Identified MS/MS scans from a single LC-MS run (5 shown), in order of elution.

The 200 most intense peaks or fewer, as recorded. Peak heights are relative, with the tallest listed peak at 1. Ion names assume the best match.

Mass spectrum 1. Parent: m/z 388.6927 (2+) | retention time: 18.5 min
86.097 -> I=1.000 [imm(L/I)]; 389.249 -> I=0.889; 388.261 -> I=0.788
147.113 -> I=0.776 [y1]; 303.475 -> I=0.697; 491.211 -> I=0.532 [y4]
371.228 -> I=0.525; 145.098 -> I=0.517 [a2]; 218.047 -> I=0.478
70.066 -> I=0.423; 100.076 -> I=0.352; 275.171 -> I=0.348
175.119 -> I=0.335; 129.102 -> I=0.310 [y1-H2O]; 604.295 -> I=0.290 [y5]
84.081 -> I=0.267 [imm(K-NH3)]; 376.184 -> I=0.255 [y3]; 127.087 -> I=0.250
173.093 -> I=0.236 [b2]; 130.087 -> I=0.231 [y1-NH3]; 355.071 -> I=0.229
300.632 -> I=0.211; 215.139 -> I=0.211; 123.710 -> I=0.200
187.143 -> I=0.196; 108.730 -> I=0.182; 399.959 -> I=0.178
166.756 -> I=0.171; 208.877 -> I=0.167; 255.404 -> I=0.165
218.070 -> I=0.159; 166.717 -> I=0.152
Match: ATIDNDK
Confidence in the match: 95%
Modifications: none; Intensity explained: 38%; Backbone bonds with an ion: 4 of 6; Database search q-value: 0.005

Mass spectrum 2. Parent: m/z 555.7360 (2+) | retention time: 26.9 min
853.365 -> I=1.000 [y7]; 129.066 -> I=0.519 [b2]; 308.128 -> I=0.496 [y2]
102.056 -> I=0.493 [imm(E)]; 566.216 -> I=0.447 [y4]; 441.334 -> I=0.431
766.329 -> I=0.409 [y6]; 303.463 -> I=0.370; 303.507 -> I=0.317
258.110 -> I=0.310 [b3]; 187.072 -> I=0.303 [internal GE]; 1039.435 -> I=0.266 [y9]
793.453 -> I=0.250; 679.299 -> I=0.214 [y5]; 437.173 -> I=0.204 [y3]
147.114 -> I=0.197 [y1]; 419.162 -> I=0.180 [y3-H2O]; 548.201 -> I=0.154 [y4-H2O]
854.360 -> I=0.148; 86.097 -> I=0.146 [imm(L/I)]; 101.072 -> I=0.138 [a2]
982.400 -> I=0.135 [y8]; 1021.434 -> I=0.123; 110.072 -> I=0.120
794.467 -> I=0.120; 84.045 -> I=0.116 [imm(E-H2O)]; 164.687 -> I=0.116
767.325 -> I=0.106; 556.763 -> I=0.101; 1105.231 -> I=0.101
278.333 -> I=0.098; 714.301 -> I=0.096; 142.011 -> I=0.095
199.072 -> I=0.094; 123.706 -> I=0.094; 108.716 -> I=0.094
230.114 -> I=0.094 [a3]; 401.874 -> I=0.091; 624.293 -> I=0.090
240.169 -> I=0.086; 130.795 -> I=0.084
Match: AGESSLEEC[+58.0055]K
Confidence in the match: 90%
Protein: Large ribosomal subunit protein eL13 (RpL13, P41126)

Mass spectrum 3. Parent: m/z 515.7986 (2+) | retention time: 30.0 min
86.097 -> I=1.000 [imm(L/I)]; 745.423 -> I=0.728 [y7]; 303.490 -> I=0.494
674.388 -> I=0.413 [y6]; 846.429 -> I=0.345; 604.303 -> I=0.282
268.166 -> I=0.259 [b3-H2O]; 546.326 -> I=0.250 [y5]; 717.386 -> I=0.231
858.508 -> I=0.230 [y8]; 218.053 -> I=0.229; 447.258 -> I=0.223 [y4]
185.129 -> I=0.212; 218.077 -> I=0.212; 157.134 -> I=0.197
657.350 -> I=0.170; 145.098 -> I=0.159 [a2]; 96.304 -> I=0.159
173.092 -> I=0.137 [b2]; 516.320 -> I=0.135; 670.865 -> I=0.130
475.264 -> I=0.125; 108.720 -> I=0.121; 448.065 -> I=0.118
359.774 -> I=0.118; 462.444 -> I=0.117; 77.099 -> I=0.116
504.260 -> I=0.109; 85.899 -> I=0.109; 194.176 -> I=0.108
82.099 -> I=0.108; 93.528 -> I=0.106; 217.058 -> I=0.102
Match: ATIAQVAQTK
Confidence in the match: 99%
Modifications: none; Intensity explained: 45%; Backbone bonds with an ion: 5 of 9; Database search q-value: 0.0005; Protein: Phosphoacetylglucosamine mutase (nst, Q9VTZ4)
Further peaks fit a co-eluting peptide: LAEIETAQR/2 at m/z 515.78, with b2 185.129, y4 475.264, y5 604.303, b6 657.350, y7 846.429

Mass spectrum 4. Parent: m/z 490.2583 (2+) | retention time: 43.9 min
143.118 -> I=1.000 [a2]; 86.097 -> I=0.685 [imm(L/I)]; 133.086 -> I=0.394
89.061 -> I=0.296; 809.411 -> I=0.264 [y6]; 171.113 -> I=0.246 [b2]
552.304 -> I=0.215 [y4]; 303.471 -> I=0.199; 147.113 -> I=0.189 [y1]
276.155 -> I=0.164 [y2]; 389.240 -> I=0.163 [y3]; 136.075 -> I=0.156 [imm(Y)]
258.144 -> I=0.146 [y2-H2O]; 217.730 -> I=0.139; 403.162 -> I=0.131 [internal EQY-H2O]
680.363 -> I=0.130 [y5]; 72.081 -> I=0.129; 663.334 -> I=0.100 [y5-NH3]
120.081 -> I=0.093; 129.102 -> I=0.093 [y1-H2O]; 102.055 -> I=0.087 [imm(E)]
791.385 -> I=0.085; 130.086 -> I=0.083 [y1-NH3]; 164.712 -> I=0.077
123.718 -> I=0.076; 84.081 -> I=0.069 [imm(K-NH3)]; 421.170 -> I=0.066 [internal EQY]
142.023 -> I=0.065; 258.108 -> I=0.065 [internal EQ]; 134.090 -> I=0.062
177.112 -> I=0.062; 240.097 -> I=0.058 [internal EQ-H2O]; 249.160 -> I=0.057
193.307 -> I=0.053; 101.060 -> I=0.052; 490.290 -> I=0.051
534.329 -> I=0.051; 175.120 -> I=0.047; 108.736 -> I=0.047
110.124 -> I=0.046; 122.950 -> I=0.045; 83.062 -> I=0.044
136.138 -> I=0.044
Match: GLEQYLEK
Confidence in the match: 99%
Modifications: none; Intensity explained: 65%; Backbone bonds with an ion: 6 of 7; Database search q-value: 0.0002; Protein: LD13361p (Snx27, Q9W486)

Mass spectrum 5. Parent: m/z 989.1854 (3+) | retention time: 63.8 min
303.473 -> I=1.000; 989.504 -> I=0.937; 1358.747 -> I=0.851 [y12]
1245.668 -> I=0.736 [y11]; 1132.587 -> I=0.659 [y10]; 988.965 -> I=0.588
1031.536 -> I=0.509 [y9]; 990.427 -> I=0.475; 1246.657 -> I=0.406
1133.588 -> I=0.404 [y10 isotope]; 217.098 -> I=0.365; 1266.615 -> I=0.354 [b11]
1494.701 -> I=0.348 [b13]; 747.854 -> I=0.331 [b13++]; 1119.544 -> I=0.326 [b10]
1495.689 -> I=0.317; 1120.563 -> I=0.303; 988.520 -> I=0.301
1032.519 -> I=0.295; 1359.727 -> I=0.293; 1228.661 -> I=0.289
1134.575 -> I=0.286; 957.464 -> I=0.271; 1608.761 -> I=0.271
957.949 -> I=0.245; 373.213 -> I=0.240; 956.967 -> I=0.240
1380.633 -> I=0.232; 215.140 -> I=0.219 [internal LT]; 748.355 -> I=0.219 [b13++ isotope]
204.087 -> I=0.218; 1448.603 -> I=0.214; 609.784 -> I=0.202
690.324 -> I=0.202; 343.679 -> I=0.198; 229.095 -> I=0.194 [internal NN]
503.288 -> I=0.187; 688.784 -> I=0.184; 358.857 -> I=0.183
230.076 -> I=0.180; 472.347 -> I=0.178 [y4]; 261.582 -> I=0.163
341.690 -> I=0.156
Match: YIASGHVYDLFNNIILTNNTDDLIVK
Confidence in the match: 90%
Modifications: none; Intensity explained: 36%; Backbone bonds with an ion: 8 of 25; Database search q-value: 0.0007; Protein: Lethal (3) 80Fj, isoform A (l(3)80Fj, Q7PLL6)

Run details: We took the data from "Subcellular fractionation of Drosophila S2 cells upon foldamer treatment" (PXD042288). Organism of origin: Drosophila melanogaster. Digestion was done with trypsin. Tandem mass spectra were obtained on Q Exactive HF by means of HCD fragmentation.